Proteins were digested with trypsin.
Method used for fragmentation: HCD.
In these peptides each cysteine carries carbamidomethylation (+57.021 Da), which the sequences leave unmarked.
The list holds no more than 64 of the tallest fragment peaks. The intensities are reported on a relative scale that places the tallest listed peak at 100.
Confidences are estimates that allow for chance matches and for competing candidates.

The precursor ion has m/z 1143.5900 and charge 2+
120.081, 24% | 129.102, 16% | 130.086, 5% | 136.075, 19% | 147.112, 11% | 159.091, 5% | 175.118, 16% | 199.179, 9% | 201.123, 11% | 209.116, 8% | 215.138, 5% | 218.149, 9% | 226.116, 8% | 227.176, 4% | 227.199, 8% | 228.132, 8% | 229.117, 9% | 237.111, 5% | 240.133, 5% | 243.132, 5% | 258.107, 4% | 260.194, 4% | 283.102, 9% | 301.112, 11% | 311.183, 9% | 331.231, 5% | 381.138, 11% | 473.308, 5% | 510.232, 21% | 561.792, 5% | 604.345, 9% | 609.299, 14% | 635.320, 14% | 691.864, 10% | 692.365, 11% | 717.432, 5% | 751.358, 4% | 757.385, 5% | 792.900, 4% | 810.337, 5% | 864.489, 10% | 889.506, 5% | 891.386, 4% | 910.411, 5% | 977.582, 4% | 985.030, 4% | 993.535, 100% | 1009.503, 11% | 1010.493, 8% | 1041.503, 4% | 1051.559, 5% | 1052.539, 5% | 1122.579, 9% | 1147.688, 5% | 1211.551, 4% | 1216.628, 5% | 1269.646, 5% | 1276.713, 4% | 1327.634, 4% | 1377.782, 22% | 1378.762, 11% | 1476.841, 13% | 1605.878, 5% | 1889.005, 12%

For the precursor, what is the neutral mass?
2285.165 Da, found by subtracting 1.00728 from the m/z and multiplying the difference by 2.

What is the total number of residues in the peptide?
21 residues in total.

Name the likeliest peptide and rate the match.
{"EGNPPWEVTEAVLFIMAAIAK": 0.99}

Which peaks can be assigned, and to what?
- F immonium, 120.08
- y(1)-18, 129.10
- y(1)-17, 130.09
- y(1), 147.11
- W immonium, 159.09
- y(2)-17, 201.12
- y(2), 218.15
- internal EV, 229.12
- b(3)-18, 283.10
- b(3), 301.11
- y(3), 331.23
- b(4)-17, 381.14
- y(5), 473.31
- internal PPWE, 510.23
- y(6), 604.35
- internal PPWEV, 609.30
- y(7), 717.43
- b(7), 810.34
- y(8), 864.49
- b(8)-18, 891.39
- y(9), 977.58
- y(18)-17^2, 985.03
- y(18)^2, 993.54
- y(11), 1147.69
- y(12), 1276.71
- y(13), 1377.78
- y(14), 1476.84
- y(15), 1605.88
- y(17), 1889.01

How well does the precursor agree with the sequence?
That is an error of -4.9 ppm, since the calculated m/z is 1143.5956.

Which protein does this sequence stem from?
Transportin-3 (TNPO3, Q9Y5L0), residues 429 to 449.

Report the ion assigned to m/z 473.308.
m/z 473.308 is due to y(5), that is, the last 5 residues (AAIAK), charge 1+.

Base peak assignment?
mz=993.535; ion=y(18)^2; description=the last 18 residues (PPWEVTEAVLFIMAAIAK), charge 2+